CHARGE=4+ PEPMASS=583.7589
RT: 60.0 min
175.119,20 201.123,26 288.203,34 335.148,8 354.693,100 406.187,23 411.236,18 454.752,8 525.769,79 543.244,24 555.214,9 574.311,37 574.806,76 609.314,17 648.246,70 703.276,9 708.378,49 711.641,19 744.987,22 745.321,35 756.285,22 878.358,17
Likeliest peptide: VTVRHDLSEGEYDQC(+57.02)HAC(+57.02)R, probability 0.99
PTMs: carbamidomethylation on C15 and carbamidomethylation on C18 | Formula: C94H146N32O34S2 | Theoretical neutral mass: 2331.0121 Da | Precursor error: -2.4 ppm | Share of listed intensity explained: 61% | Bond coverage: 12 of 18 | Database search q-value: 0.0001 | Protein: tRNA uridine(34) hydroxylase (trhO, Q88M17)
Matched peaks:
ion	m/z
y1	175.12
y2	335.15
y3	406.19
y4	543.24
y5	703.28
y8 2+	555.21
y10 2+	648.25
y12 2+	756.29
y18 3+	744.99
b2	201.12
b6	708.38
b6 2+	354.69
b7 2+	411.24
b8 2+	454.75
y18 3+ iso1	745.32

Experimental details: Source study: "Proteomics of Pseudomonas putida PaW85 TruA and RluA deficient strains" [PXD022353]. The sample is from Pseudomonas putida KT2440. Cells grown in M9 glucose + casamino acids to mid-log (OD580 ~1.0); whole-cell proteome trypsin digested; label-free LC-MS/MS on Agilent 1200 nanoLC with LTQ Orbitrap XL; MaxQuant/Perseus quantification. The digest was prepared with trypsin. Note that the instrument was LTQ Orbitrap XL.